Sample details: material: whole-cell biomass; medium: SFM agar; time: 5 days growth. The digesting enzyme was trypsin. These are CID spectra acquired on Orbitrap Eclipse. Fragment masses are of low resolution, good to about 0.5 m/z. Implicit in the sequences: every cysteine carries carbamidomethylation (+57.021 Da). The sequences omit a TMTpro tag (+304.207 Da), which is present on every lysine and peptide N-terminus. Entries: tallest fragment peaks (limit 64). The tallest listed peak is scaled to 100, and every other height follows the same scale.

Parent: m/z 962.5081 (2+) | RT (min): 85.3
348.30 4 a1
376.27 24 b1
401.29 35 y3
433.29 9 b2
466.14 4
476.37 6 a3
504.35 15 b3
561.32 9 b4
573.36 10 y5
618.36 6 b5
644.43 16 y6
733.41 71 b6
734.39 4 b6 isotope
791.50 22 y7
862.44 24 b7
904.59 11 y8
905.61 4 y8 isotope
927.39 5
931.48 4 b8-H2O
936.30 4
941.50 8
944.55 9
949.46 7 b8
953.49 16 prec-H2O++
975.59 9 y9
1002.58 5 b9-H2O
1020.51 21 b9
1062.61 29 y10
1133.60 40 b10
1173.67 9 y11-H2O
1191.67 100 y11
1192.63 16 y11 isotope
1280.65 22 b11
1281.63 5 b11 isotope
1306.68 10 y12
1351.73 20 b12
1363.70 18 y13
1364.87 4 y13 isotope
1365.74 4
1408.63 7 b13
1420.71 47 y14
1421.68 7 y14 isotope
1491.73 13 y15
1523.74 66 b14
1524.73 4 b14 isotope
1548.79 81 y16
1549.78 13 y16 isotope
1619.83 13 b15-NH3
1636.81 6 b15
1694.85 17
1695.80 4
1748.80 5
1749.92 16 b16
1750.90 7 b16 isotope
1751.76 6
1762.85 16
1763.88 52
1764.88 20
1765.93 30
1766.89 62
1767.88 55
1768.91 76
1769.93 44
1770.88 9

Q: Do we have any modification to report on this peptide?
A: Nope.

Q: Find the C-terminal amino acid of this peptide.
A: The residue is arginine (R).

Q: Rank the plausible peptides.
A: AGAGGDESALFAGDLLR [almost certain]